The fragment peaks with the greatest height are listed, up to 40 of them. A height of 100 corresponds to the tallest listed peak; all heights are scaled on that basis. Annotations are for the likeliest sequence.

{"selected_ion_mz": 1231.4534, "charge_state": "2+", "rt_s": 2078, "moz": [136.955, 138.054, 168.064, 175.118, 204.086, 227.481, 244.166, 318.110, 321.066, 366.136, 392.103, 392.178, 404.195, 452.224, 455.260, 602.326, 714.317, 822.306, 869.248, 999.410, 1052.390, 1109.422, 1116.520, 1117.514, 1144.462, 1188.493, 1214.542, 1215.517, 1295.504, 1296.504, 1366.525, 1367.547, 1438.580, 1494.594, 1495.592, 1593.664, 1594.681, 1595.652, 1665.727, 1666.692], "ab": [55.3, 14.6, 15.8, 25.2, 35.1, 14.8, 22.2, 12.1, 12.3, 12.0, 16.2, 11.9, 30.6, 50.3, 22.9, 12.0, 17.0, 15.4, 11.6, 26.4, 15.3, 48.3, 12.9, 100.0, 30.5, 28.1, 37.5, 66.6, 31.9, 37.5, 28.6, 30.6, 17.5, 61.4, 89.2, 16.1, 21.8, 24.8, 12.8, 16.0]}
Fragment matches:
* 1495.592 = y13 isotope
* 1494.594 = y13
* 1109.422 = y9
* 1296.504 = y10 isotope
* 1295.504 = y10
* 404.195 = y3
* 1366.525 = y11
* 244.166 = y2
* 1594.681 = y14 isotope
* 392.103 = internal AC[Carbamidomethyl]C[Carbamidomethyl]
* 1593.664 = y14
* 822.306 = y6
* 1052.390 = y8
* 318.110 = b3
* 869.248 = b7
ID: MDAC[Carbamidomethyl]C[Carbamidomethyl]C[Carbamidomethyl]AVGAAWGTEC[Carbamidomethyl]EEC[Carbamidomethyl]PK
Confidence: 99%
Modifications: carbamidomethylation on C4, carbamidomethylation on C5, carbamidomethylation on C6, carbamidomethylation on C16 and carbamidomethylation on C19 | Elemental formula: C96H148N28O36S6 | Theoretical neutral mass: 2460.8935 Da | Explained intensity: 39% | Cleavages seen: 10 of 20 | Protein: Fibrillin-2 (FBN2, F1MTZ4) | Protein positions: 1022-1042 | Observed mass: 2460.892 Da | Stretches of unproven order: M1-A3, C4-A7, G9-A10, T14-E15, C16-E18, P20-K21

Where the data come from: The material is from Bos taurus. Experimental condition: strain: Holstein; material: rumen epithelium. Digestion protease: trypsin. Acquisition: HCD on Q Exactive HF.